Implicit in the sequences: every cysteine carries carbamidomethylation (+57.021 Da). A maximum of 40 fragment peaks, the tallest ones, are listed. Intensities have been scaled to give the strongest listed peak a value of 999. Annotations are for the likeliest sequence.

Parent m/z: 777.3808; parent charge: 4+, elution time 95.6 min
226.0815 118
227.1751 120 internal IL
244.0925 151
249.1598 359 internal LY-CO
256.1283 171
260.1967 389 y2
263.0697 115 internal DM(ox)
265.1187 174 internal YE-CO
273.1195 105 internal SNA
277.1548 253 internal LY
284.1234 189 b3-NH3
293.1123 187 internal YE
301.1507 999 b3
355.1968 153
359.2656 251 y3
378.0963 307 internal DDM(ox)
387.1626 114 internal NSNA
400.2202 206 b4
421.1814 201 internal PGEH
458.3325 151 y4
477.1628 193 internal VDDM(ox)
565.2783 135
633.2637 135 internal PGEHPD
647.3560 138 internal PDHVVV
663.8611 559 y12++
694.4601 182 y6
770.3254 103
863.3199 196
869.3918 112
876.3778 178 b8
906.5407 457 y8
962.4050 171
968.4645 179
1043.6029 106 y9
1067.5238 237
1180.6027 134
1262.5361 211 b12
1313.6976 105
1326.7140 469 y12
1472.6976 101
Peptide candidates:
#1 SNVVDDM(ox)VNSNAILYEPGEHPDHVVVIK (confidence 90%)
Chemical formula: C135H212N36O46S | Theoretical neutral mass: 3105.5077 Da | Explained intensity: 77% | Neutral mass: 3105.494 Da

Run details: The specimen is from Glycine max. Sample conditions: material: leaf; setting: growth chamber, vermiculite; time: 28 days after planting. The digestion used trypsin. Instrument | Q Exactive HF.